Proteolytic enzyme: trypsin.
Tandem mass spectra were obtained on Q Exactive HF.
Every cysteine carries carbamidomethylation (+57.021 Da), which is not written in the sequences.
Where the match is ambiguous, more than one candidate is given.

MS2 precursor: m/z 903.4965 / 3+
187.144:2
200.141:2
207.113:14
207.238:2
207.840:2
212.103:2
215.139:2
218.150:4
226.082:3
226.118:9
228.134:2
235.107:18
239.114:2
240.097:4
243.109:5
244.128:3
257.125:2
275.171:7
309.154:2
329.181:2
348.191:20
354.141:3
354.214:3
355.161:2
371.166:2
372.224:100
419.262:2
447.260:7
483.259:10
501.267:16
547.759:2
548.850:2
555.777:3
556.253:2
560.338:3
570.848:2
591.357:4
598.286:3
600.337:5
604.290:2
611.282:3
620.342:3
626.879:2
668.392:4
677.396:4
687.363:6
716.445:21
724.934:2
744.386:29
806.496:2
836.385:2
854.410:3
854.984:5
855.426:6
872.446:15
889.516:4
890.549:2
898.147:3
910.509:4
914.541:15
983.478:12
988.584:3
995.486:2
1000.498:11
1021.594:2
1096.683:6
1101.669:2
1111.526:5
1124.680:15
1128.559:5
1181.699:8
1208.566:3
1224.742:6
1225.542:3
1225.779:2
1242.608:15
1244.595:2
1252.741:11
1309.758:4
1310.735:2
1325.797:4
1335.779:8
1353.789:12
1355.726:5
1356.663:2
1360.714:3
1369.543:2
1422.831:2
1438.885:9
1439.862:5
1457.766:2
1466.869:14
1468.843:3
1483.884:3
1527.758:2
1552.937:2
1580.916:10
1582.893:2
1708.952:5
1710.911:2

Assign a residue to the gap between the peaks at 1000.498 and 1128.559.
The distance between the peaks is 128.061, which fits the residue mass of glutamine (Q), 128.059.

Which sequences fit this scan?
1. SFLVLRPTPIGATLNQQQGSVEPGAK | secure

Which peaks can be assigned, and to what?
mz,ion
187.14,TL-28 internal
200.14,y2-18
207.11,a2
215.14,TL internal
218.15,y2
226.12,PGA internal
228.13,LN internal
235.11,b2
243.11,NQ internal
244.13,GSV internal
257.13,QQ internal
275.17,y3
329.18,TLN internal
348.19,b3
354.21,y4-18
355.16,EPGA internal
371.17,NQQ internal
372.22,y4
419.26,a4
447.26,b4
483.26,y5-18
501.27,y5
555.78,y11-18(2+)
560.34,b5
591.36,b11(2+)
600.34,y6
626.88,b12(2+)
668.39,b13-18(2+)
677.40,b13(2+)
687.36,y7
716.45,b6
724.93,b14-18(2+)
744.39,y8
854.98,b16(2+)
855.43,y9-17
872.45,y9
910.51,b17-17(2+)
914.54,b8
983.48,y10-17
1000.50,y10
1096.68,a10
1111.53,y11-17
1124.68,b10
1128.56,y11
1181.70,b11
1224.74,a12
1242.61,y12
1252.74,b12
1325.80,a13
1335.78,b13-18
1353.79,b13
1438.89,a14
1466.87,b14
1527.76,y15
1580.92,b15
1708.95,b16

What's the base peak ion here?
The identity of the m/z 372.224 peak is y4: the last 4 residues (PGAK), charge 1+.

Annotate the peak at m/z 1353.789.
Assignment for m/z 1353.789: b13, i.e. the first 13 residues (SFLVLRPTPIGAT), charge 1+.

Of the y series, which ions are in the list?
y2, y3, y4, y5, y6, y7, y8, y9, y10, y11, y12 and y15.

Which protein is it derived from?
BTB domain transcription factor (ASPBRDRAFT_178093, A0A1L9UKB6), residues 400 to 425.